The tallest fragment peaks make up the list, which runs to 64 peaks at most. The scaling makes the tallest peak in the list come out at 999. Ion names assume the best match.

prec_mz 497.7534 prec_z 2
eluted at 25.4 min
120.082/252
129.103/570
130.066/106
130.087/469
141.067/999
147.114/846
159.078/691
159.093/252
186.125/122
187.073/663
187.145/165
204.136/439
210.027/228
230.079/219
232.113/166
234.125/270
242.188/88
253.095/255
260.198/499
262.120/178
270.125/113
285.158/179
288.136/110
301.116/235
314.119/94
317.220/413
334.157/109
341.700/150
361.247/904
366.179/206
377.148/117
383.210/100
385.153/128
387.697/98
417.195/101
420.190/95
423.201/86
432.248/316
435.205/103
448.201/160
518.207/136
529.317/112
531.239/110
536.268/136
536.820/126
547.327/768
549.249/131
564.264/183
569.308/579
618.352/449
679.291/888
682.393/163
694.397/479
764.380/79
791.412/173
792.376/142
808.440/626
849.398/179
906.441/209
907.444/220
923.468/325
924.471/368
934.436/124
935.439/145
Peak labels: 147.114 -> y1, 260.198 -> y2, 361.247 -> y3, 547.327 -> y4, 694.397 -> y5, 808.440 -> y6, 923.468 -> y7, 187.073 -> b2, 301.116 -> b3, 129.103 -> y1-H2O, 130.087 -> y1-NH3, 242.188 -> y2-H2O, 529.317 -> y4-H2O, 791.412 -> y6-NH3, 906.441 -> y7-NH3, 159.078 -> a2, 230.079 -> internal DN, 234.125 -> internal NF-CO, 262.120 -> internal NF, 270.125 -> internal WT-H2O, 288.136 -> internal WT, 334.157 -> internal FW, 377.148 -> internal DNF, 417.195 -> internal FWT-H2O, 435.205 -> internal FWT, 448.201 -> internal NFW, 549.249 -> internal NFWT, 120.082 -> imm F, 159.093 -> imm W, 907.444 -> y7-NH3 M+1, 924.471 -> y7 M+1
Shortlist: {"ADNFWTLK": "very strong, 99%"}
Calculated monoisotopic mass: 993.4920 Da | Precursor mass error: +0.3 ppm | Explained intensity: 57% | Backbone bonds with an ion: 7 of 7 | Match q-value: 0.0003 | Observed mass: 993.492 Da

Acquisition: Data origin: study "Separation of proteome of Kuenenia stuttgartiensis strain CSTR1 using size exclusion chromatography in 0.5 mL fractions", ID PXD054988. Taxon: Candidatus Kuenenia stuttgartensis. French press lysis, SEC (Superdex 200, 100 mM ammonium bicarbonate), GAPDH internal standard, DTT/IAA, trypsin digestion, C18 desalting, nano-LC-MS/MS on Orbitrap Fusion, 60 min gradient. Digestion of the proteins employed trypsin. Which instrument and fragmentation? Orbitrap Fusion and HCD.